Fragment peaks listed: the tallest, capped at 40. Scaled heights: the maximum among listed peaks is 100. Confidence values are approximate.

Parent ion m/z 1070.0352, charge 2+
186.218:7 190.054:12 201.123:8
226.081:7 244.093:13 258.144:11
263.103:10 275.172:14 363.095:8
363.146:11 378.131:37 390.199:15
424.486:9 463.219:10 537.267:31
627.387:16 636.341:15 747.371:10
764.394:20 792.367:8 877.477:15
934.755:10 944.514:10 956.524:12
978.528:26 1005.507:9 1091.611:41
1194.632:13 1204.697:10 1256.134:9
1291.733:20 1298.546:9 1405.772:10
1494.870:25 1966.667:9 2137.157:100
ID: FDDINENSILTIQVFDQK 99%
Chemical formula: C95H147N23O33 | Mass error: +1.3 ppm | Cleavages seen: 13 of 17 | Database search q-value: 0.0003 | Protein match: E3 ubiquitin-protein ligase RSP5 (RSP5, P39940) | Residues: 57-74 | Taxon: Saccharomyces cerevisiae | Residues whose order the peaks leave open: F1-D2, I4-E6, Q17-K18
Peak identities: 275.172 [y2], 390.199 [y3], 537.267 [y4], 636.341 [y5], 764.394 [y6], 877.477 [y7], 978.528 [y8], 1091.611 [y9], 1204.697 [y10], 1291.733 [y11], 1405.772 [y12], 263.103 [b2], 378.131 [b3], 258.144 [y2-NH3], 747.371 [y6-NH3], 201.123 [int. SI], 226.081 [int. NE-H2O], 244.093 [int. NE]

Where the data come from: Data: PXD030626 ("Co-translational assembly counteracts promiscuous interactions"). The sample comes from Saccharomyces cerevisiae. Experimental condition: material: affinity pull-down eluate. The protease here was trypsin. The instrument in this experiment was Orbitrap Fusion Lumos. Where isotope peaks gave a fragment's charge, it was converted to its singly charged m/z.